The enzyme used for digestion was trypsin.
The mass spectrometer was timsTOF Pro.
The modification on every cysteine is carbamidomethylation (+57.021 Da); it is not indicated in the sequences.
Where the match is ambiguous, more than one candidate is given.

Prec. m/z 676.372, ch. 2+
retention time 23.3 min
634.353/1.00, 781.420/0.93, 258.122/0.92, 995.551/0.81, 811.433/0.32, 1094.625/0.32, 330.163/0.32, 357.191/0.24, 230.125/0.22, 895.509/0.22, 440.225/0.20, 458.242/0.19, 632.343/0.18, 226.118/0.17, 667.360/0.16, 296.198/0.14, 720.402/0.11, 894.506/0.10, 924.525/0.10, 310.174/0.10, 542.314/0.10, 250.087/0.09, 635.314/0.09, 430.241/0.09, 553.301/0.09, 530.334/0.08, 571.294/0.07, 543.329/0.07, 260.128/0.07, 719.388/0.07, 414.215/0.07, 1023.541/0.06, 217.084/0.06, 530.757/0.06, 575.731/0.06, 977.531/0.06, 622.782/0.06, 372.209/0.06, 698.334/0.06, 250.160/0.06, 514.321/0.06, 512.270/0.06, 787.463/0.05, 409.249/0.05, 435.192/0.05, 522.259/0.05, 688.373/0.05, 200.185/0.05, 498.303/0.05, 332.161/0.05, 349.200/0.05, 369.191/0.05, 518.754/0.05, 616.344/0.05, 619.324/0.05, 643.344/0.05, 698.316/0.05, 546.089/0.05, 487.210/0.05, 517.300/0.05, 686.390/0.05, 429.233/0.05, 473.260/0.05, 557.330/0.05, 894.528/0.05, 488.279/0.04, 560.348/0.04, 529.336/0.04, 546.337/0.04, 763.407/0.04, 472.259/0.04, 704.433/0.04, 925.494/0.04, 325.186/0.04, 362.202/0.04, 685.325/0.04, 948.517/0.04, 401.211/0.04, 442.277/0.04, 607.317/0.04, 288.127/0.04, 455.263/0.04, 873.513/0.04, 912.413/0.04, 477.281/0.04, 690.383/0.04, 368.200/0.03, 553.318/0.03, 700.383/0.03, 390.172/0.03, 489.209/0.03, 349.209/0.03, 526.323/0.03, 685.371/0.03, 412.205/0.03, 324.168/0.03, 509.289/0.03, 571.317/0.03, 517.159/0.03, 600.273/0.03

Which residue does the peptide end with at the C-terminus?
It is lysine (K).

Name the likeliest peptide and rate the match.
AWVTLFPQVYK
Confidence: 99%
Close rivals: none

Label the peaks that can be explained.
{"634.353": "y5", "781.420": "y6", "258.122": "b2", "995.551": "y8", "1094.625": "y9", "357.191": "b3", "230.125": "a2", "440.225": "b4-H2O", "458.242": "b4", "632.343": "y10-NH3++", "226.118": "int PQ", "667.360": "precursor-H2O++", "894.506": "y7", "310.174": "y2", "430.241": "a4", "543.329": "a5", "977.531": "y8-H2O", "925.494": "b8-H2O", "325.186": "int PQV", "700.383": "b6-H2O", "571.317": "b5"}
Probably mixed in: TDLVILWYTTK/2 at m/z 676.87, with b3 330.163, y3 349.209, b4 429.233, y4 512.270, b5 542.314, y6 811.433